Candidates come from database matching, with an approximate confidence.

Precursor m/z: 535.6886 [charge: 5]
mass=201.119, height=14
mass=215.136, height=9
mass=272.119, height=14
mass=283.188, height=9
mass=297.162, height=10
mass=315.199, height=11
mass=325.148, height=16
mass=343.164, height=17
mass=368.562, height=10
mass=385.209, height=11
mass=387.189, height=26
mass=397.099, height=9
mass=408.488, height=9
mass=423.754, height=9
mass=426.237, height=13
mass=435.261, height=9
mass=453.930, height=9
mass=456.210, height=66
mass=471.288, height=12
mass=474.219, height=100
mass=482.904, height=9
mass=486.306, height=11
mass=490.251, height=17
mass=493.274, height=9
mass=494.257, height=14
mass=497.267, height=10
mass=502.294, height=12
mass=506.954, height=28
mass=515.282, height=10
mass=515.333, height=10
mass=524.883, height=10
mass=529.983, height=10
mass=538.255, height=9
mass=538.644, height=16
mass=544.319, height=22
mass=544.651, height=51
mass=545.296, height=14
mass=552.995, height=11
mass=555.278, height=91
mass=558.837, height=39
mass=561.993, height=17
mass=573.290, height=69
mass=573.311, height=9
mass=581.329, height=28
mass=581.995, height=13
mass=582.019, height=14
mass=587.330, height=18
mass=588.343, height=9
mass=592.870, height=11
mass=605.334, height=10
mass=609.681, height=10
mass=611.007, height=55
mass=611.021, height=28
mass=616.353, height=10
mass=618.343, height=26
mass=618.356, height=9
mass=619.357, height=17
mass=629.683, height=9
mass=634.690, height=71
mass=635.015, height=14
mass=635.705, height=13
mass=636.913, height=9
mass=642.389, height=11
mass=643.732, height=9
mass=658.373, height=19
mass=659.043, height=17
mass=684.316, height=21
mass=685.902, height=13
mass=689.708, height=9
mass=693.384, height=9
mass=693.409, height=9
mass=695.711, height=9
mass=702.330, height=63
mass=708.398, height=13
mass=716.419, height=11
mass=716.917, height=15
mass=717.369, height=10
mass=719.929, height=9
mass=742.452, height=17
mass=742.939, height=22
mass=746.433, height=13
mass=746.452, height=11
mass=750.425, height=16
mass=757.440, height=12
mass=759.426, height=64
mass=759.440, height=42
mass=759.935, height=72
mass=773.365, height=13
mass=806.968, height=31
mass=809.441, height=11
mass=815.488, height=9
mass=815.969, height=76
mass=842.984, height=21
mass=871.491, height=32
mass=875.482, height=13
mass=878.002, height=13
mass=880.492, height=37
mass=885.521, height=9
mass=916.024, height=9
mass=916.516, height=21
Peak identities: 385.209 int(AAEL), 387.189 b3, 453.930 y11^3, 456.210 b4-H2O, 471.288 int(KDKV), 474.219 b4, 490.251 y4, 502.294 y8^2, 544.319 y14^3, 545.296 a5, 555.278 b5-H2O, 558.837 y9^2, 573.290 b5, 587.330 y15^3, 611.007 y16^3, 616.353 y10^2, 618.343 y5, 634.690 y17^3, 658.373 y18^3, 684.316 b6-H2O, 702.330 b6, 746.433 y6, 750.425 y13-H2O^2, 759.426 y13^2, 773.365 b7, 806.968 y14-H2O^2, 815.969 y14^2, 871.491 y15-H2O^2, 875.482 y7, 880.492 y15^2, 916.024 y16^2
Call: (ac)-SEKSVEAAAELSAKDLKEKKDKVE
Est. probability: 99%
Not ruled out: nothing close
PTMs: acetylation on the N-terminus
Elemental formula: C114H196N30O43
Calculated monoisotopic mass: 2673.4073 Da
Precursor error: -0.2 ppm
Explained intensity: 52%
Bonds covered: 17 of 23
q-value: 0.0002
Measured neutral mass: 2673.407 Da

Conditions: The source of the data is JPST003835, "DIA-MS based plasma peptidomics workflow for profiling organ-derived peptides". Sample source (organism): Mus musculus. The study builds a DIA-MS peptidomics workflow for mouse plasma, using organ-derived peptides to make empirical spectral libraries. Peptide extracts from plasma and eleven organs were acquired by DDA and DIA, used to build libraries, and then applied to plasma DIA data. Sample conditions: material: kidney; extract: endogenous peptide extract. No protease was used to prepare these peptides. Acquisition was done on timsTOF HT.